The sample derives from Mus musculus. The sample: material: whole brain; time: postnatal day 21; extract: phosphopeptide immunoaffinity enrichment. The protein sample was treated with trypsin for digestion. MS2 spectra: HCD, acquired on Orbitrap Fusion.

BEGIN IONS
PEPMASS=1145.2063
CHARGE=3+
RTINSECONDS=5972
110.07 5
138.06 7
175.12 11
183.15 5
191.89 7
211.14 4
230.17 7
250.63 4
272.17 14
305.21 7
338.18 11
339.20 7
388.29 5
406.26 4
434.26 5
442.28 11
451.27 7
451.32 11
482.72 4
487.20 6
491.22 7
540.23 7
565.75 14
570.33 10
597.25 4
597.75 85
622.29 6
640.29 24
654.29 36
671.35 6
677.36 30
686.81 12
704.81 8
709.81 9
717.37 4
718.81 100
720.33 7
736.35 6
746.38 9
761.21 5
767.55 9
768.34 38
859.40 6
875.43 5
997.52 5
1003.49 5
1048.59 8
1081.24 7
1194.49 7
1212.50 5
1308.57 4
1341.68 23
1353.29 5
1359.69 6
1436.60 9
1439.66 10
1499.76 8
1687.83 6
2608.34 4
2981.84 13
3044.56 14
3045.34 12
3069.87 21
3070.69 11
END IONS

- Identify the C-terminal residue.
  Arginine (R).

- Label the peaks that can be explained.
  y1 +R 175.12
y2 +Y 338.18
y3 +L 451.27
y5 +PE 677.36
y11 1439.66
y11++ 720.33
b1 +[TMTpro]-H 442.28
b2 +Q 570.33
b3 +M[Oxidation] 717.37
b5++ +SC[Carbamidomethyl] 482.72
b6++ +D 540.23
b7 +D 1194.49
b7++ 597.75
b8++ +I 654.29
b9 +E 1436.60
b9++ 718.81
b10++ +V 768.34
y6-H3PO4 746.38
y7-H3PO4 875.43
y8-H3PO4 1003.49
y9-NH3 1212.50
y11-H3PO4 1341.68
y11-H3PO4++ 671.35
y13-H3PO4 1499.76
y15-H3PO4 1687.83
b9-H2O++ 709.81
b12-H2O++ 859.40
internal-PL-CO 183.15
internal-PL 211.14
internal-PLQ 339.20
immonium H 110.07
cleaved tag 305.21

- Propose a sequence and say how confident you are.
  #1 [TMTpro]-HQM[Oxidation]SC[Carbamidomethyl]DDIEVLSTGTPLQQES[Phospho]PELYR, 0.90

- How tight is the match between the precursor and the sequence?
  The m/z should be 1145.1919 in theory, so the error is +12.6 ppm.